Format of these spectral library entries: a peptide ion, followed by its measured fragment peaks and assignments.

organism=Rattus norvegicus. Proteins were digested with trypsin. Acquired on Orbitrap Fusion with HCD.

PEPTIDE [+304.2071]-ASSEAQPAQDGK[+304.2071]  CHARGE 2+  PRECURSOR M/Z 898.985
```
508.341 ... 100 "y2"
919.517 ... 84 "y6"
878.454 ... 79 "b6"
679.358 ... 60 "b4"
376.251 ... 52 "b1"
750.395 ... 48 "b5"
767.422 ... 28
623.369 ... 27 "y3"
305.214 ... 25 "tag ion"
463.283 ... 24 "b2"
230.170 ... 22
348.256 ... 20 "a1"
850.460 ... 18 "a6"
550.316 ... 17 "b3"
451.320 ... 15 "y1"
651.363 ... 15 "a4"
233.180 ... 15
759.380 ... 11
412.183 ... 10 "internal-PAQD"
1636.825 ... 10
751.430 ... 9 "y4"
1030.550 ... 9 "y7-NH3"
765.399 ... 9
734.400 ... 8 "y4-NH3"
1046.543 ... 8 "b8"
822.464 ... 8 "y5"
722.400 ... 8 "a5"
661.348 ... 7 "b4-H2O"
532.304 ... 7 "b3-H2O"
1289.630 ... 7 "b10"
690.355 ... 6
1642.841 ... 6
764.398 ... 6
388.287 ... 6
297.156 ... 6 "internal-AQP"
901.505 ... 6 "y6-H2O"
615.309 ... 5
1641.847 ... 5
522.321 ... 5 "a3"
1118.613 ... 5 "y8"
860.443 ... 5 "b6-H2O"
762.387 ... 4
435.288 ... 4 "a2"
706.885 ... 4
1635.820 ... 4
301.569 ... 3
902.495 ... 3 "y6-NH3"
733.416 ... 3 "y4-H2O"
179.170 ... 3
507.338 ... 3
348.202 ... 3
522.229 ... 3
445.273 ... 3 "b2-H2O"
720.869 ... 3
877.449 ... 3
232.177 ... 3
1174.599 ... 3 "b9"
758.381 ... 3
248.193 ... 3
1639.829 ... 3
687.343 ... 3
1421.718 ... 2 "y11"
870.411 ... 2
1029.565 ... 2 "y7-H2O"
```
Confidence: 99%

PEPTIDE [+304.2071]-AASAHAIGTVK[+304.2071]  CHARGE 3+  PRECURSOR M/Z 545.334
```
605.358 ... 100 "b4"
371.712 ... 66 "b5(2+)"
451.320 ... 33 "y1"
534.321 ... 31 "b3"
407.230 ... 23 "b6(2+)"
708.457 ... 21 "y4"
587.347 ... 20 "b4-H2O"
357.714 ... 18
212.531 ... 13
230.170 ... 12
577.364 ... 11 "a4"
550.388 ... 10 "y2"
516.310 ... 10 "b3-H2O"
376.251 ... 10 "b1"
305.214 ... 9 "tag ion"
447.288 ... 9 "b2"
933.547 ... 7
209.103 ... 7 "internal-AH"
604.355 ... 6
175.119 ... 6
821.542 ... 5 "y5"
323.225 ... 5
651.436 ... 5 "y3"
371.210 ... 4
393.233 ... 4
742.417 ... 4 "b5"
157.133 ... 4
523.320 ... 4
136.076 ... 4
388.288 ... 3
690.446 ... 3 "y4-H2O"
533.319 ... 3
337.228 ... 3
212.525 ... 3
714.422 ... 3 "a5"
452.282 ... 3
181.108 ... 3 "internal-AH-CO"
803.531 ... 3 "y5-H2O"
892.579 ... 2 "y6"
932.544 ... 2
294.177 ... 2
449.775 ... 2
304.177 ... 2
348.256 ... 2 "a1"
390.303 ... 2
503.351 ... 2
158.092 ... 2
349.717 ... 2
506.327 ... 2 "a3"
463.772 ... 2 "b7(2+)"
586.345 ... 2
120.081 ... 2
559.352 ... 2
258.156 ... 2
813.453 ... 2 "b6"
362.707 ... 2 "b5-H2O(2+)"
636.405 ... 2
248.194 ... 2
418.298 ... 2
233.180 ... 1
707.456 ... 1
450.317 ... 1
388.887 ... 1
533.802 ... 1 "b9-H2O(2+)"
```
Confidence: 99%

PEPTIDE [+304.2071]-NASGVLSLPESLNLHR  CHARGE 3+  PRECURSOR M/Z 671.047
```
634.348 ... 100 "b4"
965.517 ... 64 "y8"
733.417 ... 64 "b5"
739.422 ... 35 "y6"
175.119 ... 25 "y1"
915.523 ... 21 "b7-H2O"
705.422 ... 17 "a5"
577.327 ... 16 "b3"
419.257 ... 16 "b1"
199.108 ... 13 "internal-PE-CO"
490.295 ... 13 "b2"
227.103 ... 12 "internal-PE"
308.673 ... 11
688.396 ... 10
868.464 ... 10 "y7"
201.124 ... 9 "internal-LS"
280.162 ... 9
616.338 ... 9 "b4-H2O"
312.178 ... 8 "y2"
539.305 ... 8 "y4"
846.502 ... 8 "b6"
933.532 ... 7 "b7"
120.081 ... 7
451.320 ... 7
173.129 ... 7 "internal-LS-CO"
305.214 ... 7 "tag ion"
183.113 ... 6 "internal-LS-H2O"
252.146 ... 6
295.151 ... 5 "y2-NH3"
706.401 ... 5
230.170 ... 5
314.134 ... 5 "internal-PES"
296.125 ... 4 "internal-PES-H2O"
1092.601 ... 4
392.246 ... 4
652.390 ... 4 "y5"
491.316 ... 4
1165.630 ... 4 "y10"
141.102 ... 4
715.406 ... 4 "b5-H2O"
169.097 ... 4
353.214 ... 4
633.347 ... 4
619.373 ... 4
344.209 ... 4
158.093 ... 4 "y1-NH3"
323.225 ... 4
654.346 ... 4 "internal-PESLNL"
282.181 ... 4
791.405 ... 3
732.415 ... 3
948.490 ... 3 "y8-NH3"
522.278 ... 3 "y4-NH3"
721.519 ... 3
136.076 ... 3
1078.598 ... 3 "y9"
425.263 ... 3 "y3"
850.452 ... 3 "y7-H2O"
233.180 ... 3
1091.594 ... 3
322.187 ... 3
428.251 ... 3 "internal-SLNL"
155.118 ... 3
606.354 ... 3 "a4"
```
Confidence: 99%

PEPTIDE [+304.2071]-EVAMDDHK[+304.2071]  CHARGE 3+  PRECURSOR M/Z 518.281
```
451.320 ... 100 "y1"
434.257 ... 73 "b1"
533.325 ... 61 "b2"
604.362 ... 61 "b3"
305.214 ... 32 "tag ion"
294.693 ... 31 "y2(2+)"
965.456 ... 27 "b6"
388.288 ... 25
588.379 ... 25 "y2"
212.847 ... 23
253.093 ... 21 "internal-DH"
230.170 ... 15
156.077 ... 11
406.262 ... 11 "a1"
505.331 ... 11 "a2"
225.098 ... 11 "internal-DH-CO"
850.430 ... 11 "b5"
236.067 ... 9
735.404 ... 8 "b4"
576.368 ... 7 "a3"
703.405 ... 7 "y3"
233.180 ... 6
343.201 ... 6 "y3-H2O(2+)"
352.206 ... 5 "y3(2+)"
450.316 ... 5
433.261 ... 5
136.087 ... 5
271.103 ... 5
247.075 ... 5 "internal-MD"
428.242 ... 5
212.841 ... 5
818.431 ... 5 "y4"
949.471 ... 4 "y5"
560.767 ... 4
297.201 ... 4
570.198 ... 4
551.761 ... 4 "b7(2+)"
235.083 ... 4
350.109 ... 4
334.687 ... 4
362.101 ... 4 "internal-MDD"
570.368 ... 4 "y2-H2O"
368.120 ... 4 "internal-DDH"
190.061 ... 3
499.161 ... 3 "internal-MDDH"
510.759 ... 3 "y6(2+)"
222.157 ... 3
409.720 ... 3 "y4(2+)"
427.243 ... 3
296.204 ... 3
475.240 ... 3 "y5(2+)"
431.252 ... 3
301.569 ... 3
285.688 ... 3
588.207 ... 3
359.216 ... 3
284.171 ... 3
290.184 ... 3
461.304 ... 3
669.266 ... 3
318.111 ... 3 "internal-AMD"
173.150 ... 3
603.359 ... 3
203.085 ... 3 "internal-AM"
```
Confidence: 99%